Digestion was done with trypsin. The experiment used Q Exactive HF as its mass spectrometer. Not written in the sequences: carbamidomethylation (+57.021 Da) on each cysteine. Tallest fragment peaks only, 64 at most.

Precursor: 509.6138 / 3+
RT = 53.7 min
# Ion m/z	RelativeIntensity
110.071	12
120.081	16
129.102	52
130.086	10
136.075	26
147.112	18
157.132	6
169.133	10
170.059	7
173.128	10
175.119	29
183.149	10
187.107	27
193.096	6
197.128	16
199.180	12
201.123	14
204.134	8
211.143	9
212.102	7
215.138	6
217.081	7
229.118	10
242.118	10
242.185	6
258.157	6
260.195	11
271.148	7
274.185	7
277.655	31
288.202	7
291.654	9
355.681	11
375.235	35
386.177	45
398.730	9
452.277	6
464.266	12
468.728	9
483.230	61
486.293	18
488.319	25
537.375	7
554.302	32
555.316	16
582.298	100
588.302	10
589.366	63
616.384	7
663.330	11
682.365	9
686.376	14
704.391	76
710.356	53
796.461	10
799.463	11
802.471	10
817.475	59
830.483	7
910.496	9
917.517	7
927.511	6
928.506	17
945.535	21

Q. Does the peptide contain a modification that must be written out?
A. Nope.

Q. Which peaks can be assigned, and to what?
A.
175.119: y1 +R
288.202: y2 +L
375.235: y3 +S
488.319: y4 +L
589.366: y5 +T
704.391: y6 +D
817.475: y7 +L
945.535: y8 +Q
271.148: b2 +NR
386.177: b3 +D
483.230: b4 +P
242.118: b4²⁺
582.298: b5 +V
291.654: b5²⁺
710.356: b6 +Q
355.681: b6²⁺
686.376: y6-H2O
799.463: y7-H2O
928.506: y8-NH3
464.266: y8-H2O²⁺
554.302: a5
682.365: a6
169.133: internal PV-CO
173.128: internal LS-CO
197.128: internal PV
201.123: internal LS
215.138: internal TL
217.081: internal DT
229.118: internal LD

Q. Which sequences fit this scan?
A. NRDPVQLDTLSLR, 0.99

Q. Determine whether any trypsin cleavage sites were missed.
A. 1 left uncut: after R2.

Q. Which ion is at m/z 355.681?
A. m/z 355.681 is due to b6²⁺, that is, the first 6 residues (NRDPVQ), charge 2+.